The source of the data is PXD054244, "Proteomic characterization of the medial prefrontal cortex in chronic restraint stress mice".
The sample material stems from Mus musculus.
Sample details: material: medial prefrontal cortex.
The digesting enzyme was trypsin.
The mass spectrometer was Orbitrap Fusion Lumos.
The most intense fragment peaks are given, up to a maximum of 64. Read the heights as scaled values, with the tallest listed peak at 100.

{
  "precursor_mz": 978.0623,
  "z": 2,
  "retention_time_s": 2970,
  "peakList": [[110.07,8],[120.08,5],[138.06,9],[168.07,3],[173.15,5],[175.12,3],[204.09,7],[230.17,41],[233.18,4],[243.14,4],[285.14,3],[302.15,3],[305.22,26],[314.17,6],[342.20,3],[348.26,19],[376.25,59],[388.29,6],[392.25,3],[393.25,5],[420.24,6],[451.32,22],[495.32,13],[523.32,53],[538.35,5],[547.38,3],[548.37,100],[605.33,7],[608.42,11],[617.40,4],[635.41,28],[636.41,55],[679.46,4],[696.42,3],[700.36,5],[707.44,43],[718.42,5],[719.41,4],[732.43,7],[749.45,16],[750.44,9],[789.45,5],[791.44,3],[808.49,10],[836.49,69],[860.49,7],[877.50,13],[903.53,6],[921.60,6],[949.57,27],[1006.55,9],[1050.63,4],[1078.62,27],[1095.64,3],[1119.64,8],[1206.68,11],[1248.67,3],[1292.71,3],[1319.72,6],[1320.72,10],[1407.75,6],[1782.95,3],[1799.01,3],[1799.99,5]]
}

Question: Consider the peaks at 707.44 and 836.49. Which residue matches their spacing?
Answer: Measured gap 129.05 versus residue mass 129.04: a match to glutamate (E).

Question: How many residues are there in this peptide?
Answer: Its length is 12 residues.

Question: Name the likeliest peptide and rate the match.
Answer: [+304.2071]-AFLAELEQNSPK[+304.2071] 0.99

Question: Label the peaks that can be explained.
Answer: [(451.32, "y1 +K[+304.2071]"), (548.37, "y2 +P"), (635.41, "y3 +S"), (749.45, "y4 +N"), (877.50, "y5 +Q"), (1006.55, "y6 +E"), (1119.64, "y7 +L"), (1248.67, "y8 +E"), (1319.72, "y9 +A"), (376.25, "b1 +[+304.2071]-A"), (523.32, "b2 +F"), (636.41, "b3 +L"), (707.44, "b4 +A"), (836.49, "b5 +E"), (949.57, "b6 +L"), (1078.62, "b7 +E"), (1206.68, "b8 +Q"), (1320.72, "b9 +N"), (1407.75, "b10 +S"), (617.40, "y3-H2O"), (732.43, "y4-NH3"), (860.49, "y5-NH3"), (348.26, "a1"), (495.32, "a2"), (608.42, "a3"), (808.49, "a5"), (1050.63, "a7"), (243.14, "EL internal"), (314.17, "LAE internal"), (120.08, "imm F"), (305.22, "cleaved tag")]

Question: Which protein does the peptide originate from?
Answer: Microtubule-actin cross-linking factor 1, isoforms 1/2/3/4 (Macf1, Q9QXZ0), residues 4474 to 4485.

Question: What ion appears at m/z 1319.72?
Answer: m/z 1319.72, ion y9, the last 9 residues (AELEQNSPK), charge 1+.

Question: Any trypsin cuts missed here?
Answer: No, none.